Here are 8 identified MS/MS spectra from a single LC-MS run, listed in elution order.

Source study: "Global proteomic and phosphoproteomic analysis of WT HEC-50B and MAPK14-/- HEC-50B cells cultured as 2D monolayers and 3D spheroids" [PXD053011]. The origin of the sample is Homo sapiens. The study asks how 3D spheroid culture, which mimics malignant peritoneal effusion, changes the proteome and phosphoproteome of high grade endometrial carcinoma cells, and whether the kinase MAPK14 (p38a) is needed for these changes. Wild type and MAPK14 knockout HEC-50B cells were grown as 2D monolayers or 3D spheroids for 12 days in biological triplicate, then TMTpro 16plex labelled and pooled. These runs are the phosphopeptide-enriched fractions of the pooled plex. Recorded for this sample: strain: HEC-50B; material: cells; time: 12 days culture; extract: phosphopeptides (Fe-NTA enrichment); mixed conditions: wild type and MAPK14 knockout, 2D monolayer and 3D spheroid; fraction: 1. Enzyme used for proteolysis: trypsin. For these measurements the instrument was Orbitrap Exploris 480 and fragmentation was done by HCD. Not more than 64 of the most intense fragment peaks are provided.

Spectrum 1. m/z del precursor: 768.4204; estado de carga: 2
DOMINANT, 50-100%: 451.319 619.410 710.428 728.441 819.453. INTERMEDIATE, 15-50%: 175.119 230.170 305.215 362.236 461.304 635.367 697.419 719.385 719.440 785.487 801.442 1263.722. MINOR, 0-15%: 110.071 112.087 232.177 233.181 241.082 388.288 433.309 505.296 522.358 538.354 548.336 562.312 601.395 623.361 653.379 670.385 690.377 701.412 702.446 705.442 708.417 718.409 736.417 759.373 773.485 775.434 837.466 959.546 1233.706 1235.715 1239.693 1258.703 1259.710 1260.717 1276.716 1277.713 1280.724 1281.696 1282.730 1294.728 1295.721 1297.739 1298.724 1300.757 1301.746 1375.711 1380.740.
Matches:
* [TMTpro]-GVSSTT[Phospho]PAK[TMTpro] (firm, 99%)
Modifications: a TMTpro tag on the N-terminus, phosphorylation on T6 and a TMTpro tag on K9
Mass error: +0.6 ppm
Explained intensity: 38%
Residues the ladder does not order: none
Assignments: 619.410 (y3), 819.453 (b6-H3PO4), 451.319 (y1), 305.215 (cleaved tag), 461.304 (b2), 362.236 (b1), 635.367 (b4), 433.309 (a2), 548.336 (b3), 702.446 (y4-H3PO4), 736.417 (b5), 601.395 (y3-H2O), 522.358 (y2), 718.409 (b5-H2O), 708.417 (a5)

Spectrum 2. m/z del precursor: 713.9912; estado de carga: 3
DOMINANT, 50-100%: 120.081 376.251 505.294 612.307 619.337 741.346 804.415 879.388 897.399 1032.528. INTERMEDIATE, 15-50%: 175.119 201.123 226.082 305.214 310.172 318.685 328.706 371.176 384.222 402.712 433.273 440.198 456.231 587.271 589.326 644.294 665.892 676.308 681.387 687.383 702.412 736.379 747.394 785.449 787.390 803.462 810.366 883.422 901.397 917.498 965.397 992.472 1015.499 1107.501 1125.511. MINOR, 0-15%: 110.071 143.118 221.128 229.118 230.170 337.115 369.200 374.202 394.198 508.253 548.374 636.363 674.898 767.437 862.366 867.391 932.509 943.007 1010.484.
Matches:
* [TMTpro]-AENQGLDISS[Phospho]PGMSGHR (good, 90%)
Modifications: a TMTpro tag on the N-terminus and phosphorylation on S10
Mass error: -10.4 ppm
Explained intensity: 50%
Residues the ladder does not order: I8-S10, G15-H16
Assignments: 741.346 (y7), 376.251 (b1), 804.415 (b5), 505.294 (b2), 619.337 (b3), 1032.528 (b7), 897.399 (y9-H3PO4), 175.119 (y1), 644.294 (y6), 747.394 (b4), 456.231 (y4), 787.390 (b5-NH3), 1125.511 (y11-H3PO4), 305.214 (cleaved tag), 201.123 (internal IS), 587.271 (y5), 810.366 (y8-H3PO4), 371.176 (y7++), 917.498 (b6), 1015.499 (b7-NH3), 1010.484 (y10-H3PO4), 110.071 (immonium H), 229.118 (internal LD), 369.200 (y3)

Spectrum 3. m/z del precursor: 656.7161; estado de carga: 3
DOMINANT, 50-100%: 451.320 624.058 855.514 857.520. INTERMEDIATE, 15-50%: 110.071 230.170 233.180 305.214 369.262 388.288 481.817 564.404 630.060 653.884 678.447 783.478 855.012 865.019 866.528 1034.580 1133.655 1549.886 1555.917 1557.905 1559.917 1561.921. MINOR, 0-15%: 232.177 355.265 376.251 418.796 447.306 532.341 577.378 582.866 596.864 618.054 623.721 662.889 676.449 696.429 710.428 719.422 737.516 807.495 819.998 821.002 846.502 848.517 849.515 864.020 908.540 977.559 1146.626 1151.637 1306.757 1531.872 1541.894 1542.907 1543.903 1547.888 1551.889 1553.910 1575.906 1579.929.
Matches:
* [TMTpro]-K[TMTpro]VGS[Phospho]TENIK[TMTpro] (firm, 99%)
Modifications: a TMTpro tag on the N-terminus, a TMTpro tag on K1, phosphorylation on S4 and a TMTpro tag on K9
Mass error: -0.5 ppm
Explained intensity: 39%
Residues the ladder does not order: none
Assignments: 624.058 (parent-H3PO4+++), 451.320 (y1), 305.214 (cleaved tag), 653.884 (b7-H3PO4++), 564.404 (y2), 678.447 (y3), 1034.580 (y7-H3PO4), 369.262 (b1++), 481.817 (b4-H3PO4++), 1133.655 (y8-H3PO4), 710.428 (b8-H3PO4++), 737.516 (b1), 807.495 (y4), 447.306 (b3++), 596.864 (b6-H3PO4++), 908.540 (y5), 532.341 (b5-H3PO4++), 418.796 (b2++), 1306.757 (b7-H3PO4), 977.559 (y6-H3PO4)

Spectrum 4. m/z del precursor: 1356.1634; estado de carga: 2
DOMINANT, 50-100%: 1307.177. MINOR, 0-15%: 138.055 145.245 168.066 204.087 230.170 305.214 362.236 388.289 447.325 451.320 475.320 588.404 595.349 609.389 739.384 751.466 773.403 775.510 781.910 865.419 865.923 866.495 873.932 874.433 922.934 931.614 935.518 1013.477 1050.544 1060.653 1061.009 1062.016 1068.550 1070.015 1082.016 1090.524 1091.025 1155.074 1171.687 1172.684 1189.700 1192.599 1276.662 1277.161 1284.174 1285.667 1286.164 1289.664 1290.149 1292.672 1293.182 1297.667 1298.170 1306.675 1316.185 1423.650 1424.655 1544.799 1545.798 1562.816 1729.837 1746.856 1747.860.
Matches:
* [TMTpro]-GLLYDS[Phospho]DEEDEERPARK[TMTpro] selected as M+1 (firm, 99%)
Modifications: a TMTpro tag on the N-terminus, phosphorylation on S6 and a TMTpro tag on K17
Explained intensity: 67%
Residues the ladder does not order: S6-D7, E8-D10, P14-R16
Assignments: 1307.177 (parent-H3PO4++ isotope), 866.495 (b5), 1306.675 (parent-H3PO4++), 874.433 (y12-H3PO4++ isotope), 588.404 (b3), 475.320 (b2), 775.510 (y4), 1189.700 (y7), 873.932 (y12-H3PO4++), 362.236 (b1), 451.320 (y1), 931.614 (y5), 1050.544 (b7-H3PO4), 1424.655 (b10-H3PO4 isotope), 1172.684 (y7-NH3), 305.214 (cleaved tag), 1747.860 (y12-H3PO4 isotope), 1423.650 (b10-H3PO4), 751.466 (b4), 447.325 (a2), 1562.816 (y10), 1545.798 (y10-NH3), 1171.687 (y7-H2O), 1060.653 (y6), 781.910 (y10++), 1544.799 (y10-H2O), 1746.856 (y12-H3PO4), 773.403 (y10-NH3++), 935.518 (b6-H3PO4)

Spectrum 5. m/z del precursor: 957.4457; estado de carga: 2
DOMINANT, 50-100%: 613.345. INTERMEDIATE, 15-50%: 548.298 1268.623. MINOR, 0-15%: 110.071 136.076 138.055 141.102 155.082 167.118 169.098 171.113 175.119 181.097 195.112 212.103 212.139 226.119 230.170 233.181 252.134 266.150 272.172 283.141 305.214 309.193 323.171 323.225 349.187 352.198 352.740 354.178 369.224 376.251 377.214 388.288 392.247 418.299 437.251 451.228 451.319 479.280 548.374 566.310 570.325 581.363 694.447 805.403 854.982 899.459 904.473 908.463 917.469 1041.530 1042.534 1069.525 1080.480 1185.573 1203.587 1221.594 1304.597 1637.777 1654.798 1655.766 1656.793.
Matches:
* [TMTpro]-SSS[Phospho]PENSLDPFPPR (good, 90%)
Modifications: a TMTpro tag on the N-terminus and phosphorylation on S3
Mass error: -6.5 ppm
Explained intensity: 47%
Residues the ladder does not order: P4-E5, N6-D9, P10-F11
Assignments: 613.345 (y5), 548.298 (b3-H3PO4), 1268.623 (y11), 305.214 (cleaved tag), 908.463 (parent-H3PO4++), 352.198 (y3-NH3), 369.224 (y3), 195.112 (internal PP), 175.119 (y1), 392.247 (b1), 1203.587 (b9-H3PO4), 1042.534 (y9), 167.118 (internal PP-CO), 272.172 (y2), 479.280 (b2)

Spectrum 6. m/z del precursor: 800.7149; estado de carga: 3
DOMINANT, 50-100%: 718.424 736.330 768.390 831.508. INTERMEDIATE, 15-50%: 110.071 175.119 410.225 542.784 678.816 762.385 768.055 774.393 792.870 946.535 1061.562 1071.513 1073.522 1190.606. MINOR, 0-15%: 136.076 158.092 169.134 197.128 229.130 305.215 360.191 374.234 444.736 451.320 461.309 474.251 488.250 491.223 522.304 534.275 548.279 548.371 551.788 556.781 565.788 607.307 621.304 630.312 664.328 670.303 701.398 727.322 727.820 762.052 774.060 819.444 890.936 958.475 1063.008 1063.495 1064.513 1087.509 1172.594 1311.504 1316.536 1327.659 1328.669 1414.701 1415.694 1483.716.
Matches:
* [TMTpro]-RGWDS[Phospho]SHEDDLPVYLAR (good, 95%)
Modifications: a TMTpro tag on the N-terminus and phosphorylation on S5
Mass error: -0.1 ppm
Explained intensity: 73%
Residues the ladder does not order: R1-D4, P12-V13, Y14-A16
Assignments: 768.390 (parent-H3PO4+++ isotope), 831.508 (y7), 718.424 (y6), 736.330 (b10-H3PO4++), 110.071 (immonium H), 768.055 (parent-H3PO4+++), 175.119 (y1), 410.225 (b4++), 946.535 (y8), 1190.606 (y10), 1061.562 (y9), 792.870 (b11-H3PO4++), 678.816 (b9-H3PO4++), 1483.716 (y13-H3PO4), 136.076 (immonium Y), 819.444 (b4), 522.304 (y4), 556.781 (b7-H3PO4++), 444.736 (b5-H3PO4++), 360.191 (internal PVY), 621.304 (b8-H3PO4++), 890.936 (b13-H3PO4++), 169.134 (internal PV-CO), 1415.694 (y12 isotope), 1172.594 (y10-H2O), 1328.669 (y11 isotope), 197.128 (internal PV), 305.215 (cleaved tag), 701.398 (y6-NH3), 1414.701 (y12), 229.130 (y2-NH3), 488.250 (b6-H3PO4++), 1327.659 (y11), 158.092 (y1-NH3)

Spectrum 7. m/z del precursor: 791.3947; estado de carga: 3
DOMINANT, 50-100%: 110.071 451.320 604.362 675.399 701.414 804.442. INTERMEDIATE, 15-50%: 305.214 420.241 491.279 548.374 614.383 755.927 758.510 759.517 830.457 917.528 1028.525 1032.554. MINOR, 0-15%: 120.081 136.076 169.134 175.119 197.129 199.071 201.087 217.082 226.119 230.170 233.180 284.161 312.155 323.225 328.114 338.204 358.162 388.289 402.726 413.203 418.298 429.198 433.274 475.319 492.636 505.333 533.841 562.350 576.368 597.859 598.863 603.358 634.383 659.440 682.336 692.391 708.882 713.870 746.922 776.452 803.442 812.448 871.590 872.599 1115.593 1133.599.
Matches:
* [TMTpro]-DAIAELDTLS[Phospho]EESYK[TMTpro] (firm, 99%)
Modifications: a TMTpro tag on the N-terminus, phosphorylation on S10 and a TMTpro tag on K15
Mass error: -3.0 ppm
Explained intensity: 63%
Residues the ladder does not order: L9-E11
Assignments: 451.320 (y1), 804.442 (b5), 675.399 (b4), 701.414 (y3), 604.362 (b3), 1032.554 (b7), 614.383 (y2), 305.214 (cleaved tag), 830.457 (y4), 491.279 (b2), 917.528 (b6), 420.241 (b1), 1028.525 (y6-H3PO4), 1115.593 (b8-H2O), 576.368 (a3), 201.087 (internal AE), 136.076 (immonium Y), 217.082 (internal DT), 812.448 (y4-H2O), 1133.599 (b8), 199.071 (internal DT-H2O), 358.162 (internal ELD), 429.198 (internal AELD), 776.452 (a5)

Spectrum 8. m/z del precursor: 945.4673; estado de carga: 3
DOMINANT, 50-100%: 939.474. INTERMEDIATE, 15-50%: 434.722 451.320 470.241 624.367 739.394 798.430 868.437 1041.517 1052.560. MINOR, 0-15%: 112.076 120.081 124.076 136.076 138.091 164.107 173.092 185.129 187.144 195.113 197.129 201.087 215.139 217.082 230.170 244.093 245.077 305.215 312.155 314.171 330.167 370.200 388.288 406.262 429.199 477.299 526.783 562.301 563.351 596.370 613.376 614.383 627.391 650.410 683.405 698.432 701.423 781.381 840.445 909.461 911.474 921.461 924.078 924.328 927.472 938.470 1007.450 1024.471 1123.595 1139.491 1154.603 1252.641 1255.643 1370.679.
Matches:
* [TMTpro]-TAFDEAIAELDTLNEDS[Phospho]YK[TMTpro] selected as M+1 (firm, 99%)
Modifications: a TMTpro tag on the N-terminus, phosphorylation on S17 and a TMTpro tag on K19
Explained intensity: 76%
Residues the ladder does not order: L10-L13, N14-D16
Assignments: 939.474 (b6), 868.437 (b5), 451.320 (y1), 739.394 (b4), 1052.560 (b7), 798.430 (y4-H3PO4), 624.367 (b3), 1041.517 (y6-H3PO4), 614.383 (y2), 1252.641 (b9), 683.405 (y3-H3PO4), 477.299 (b2), 1123.595 (b8), 201.087 (internal EA), 927.472 (y5-H3PO4), 245.077 (internal DE), 305.215 (cleaved tag), 406.262 (b1), 120.081 (immonium F), 312.155 (internal LDT-H2O), 1154.603 (y7-H3PO4), 185.129 (internal AI), 781.381 (y3), 911.474 (a6), 136.076 (immonium Y), 314.171 (internal EAI), 197.129 (internal TL-H2O), 921.461 (b6-H2O), 217.082 (internal DT), 429.199 (internal DEAI), 173.092 (internal EA-CO), 1370.679 (y9-H3PO4), 1139.491 (y6), 330.167 (internal LDT), 596.370 (a3), 1255.643 (y8-H3PO4), 187.144 (internal TL-CO), 840.445 (a5), 215.139 (internal TL), 244.093 (internal NE)